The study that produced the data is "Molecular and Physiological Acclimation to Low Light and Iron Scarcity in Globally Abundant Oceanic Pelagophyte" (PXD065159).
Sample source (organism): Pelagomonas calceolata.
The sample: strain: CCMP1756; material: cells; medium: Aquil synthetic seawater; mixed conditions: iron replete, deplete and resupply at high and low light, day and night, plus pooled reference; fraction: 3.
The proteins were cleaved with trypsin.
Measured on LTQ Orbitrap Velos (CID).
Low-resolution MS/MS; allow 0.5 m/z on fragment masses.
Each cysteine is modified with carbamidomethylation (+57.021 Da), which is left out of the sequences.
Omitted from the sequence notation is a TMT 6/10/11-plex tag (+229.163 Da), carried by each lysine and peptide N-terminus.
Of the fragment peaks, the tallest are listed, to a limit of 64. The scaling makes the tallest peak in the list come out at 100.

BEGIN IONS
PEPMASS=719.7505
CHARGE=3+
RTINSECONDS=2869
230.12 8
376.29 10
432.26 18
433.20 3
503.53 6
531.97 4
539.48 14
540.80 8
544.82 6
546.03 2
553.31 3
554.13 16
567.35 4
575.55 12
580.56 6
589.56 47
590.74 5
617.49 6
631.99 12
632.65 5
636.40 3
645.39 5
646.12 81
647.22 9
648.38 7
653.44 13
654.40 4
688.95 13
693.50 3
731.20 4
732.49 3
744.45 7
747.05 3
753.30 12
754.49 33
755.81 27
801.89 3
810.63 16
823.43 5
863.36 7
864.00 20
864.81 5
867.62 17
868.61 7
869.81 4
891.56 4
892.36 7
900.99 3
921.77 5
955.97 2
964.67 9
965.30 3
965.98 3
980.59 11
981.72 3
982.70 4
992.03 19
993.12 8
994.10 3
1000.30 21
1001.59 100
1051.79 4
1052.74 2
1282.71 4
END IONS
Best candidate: SDSEKTALITNYK 99%
Mods: only the fixed ones
Molecular formula: C87[13C]12H164N19[15N]3O30
Cleavages seen: 10 of 12
Taxon: Pelagomonas calceolata
Observed mass: 2156.230 Da
Order not shown by the fragments: S1-D2, S3-E4
Peak assignments:
376.29 → y1
539.48 → y2
653.44 → y3
754.49 → y4
867.62 → y5
980.59 → y6
1051.79 → y7
755.81 → y9²⁺
864.00 → y11²⁺
432.26 → b2
503.53 → b5²⁺
554.13 → b6²⁺
589.56 → b7²⁺
646.12 → b8²⁺
753.30 → b10²⁺
891.56 → b12²⁺
636.40 → y3-NH3
693.50 → b9-H2O²⁺
433.20 → b2 isotope
654.40 → y3 isotope
868.61 → y5 isotope
981.72 → y6 isotope
1052.74 → y7 isotope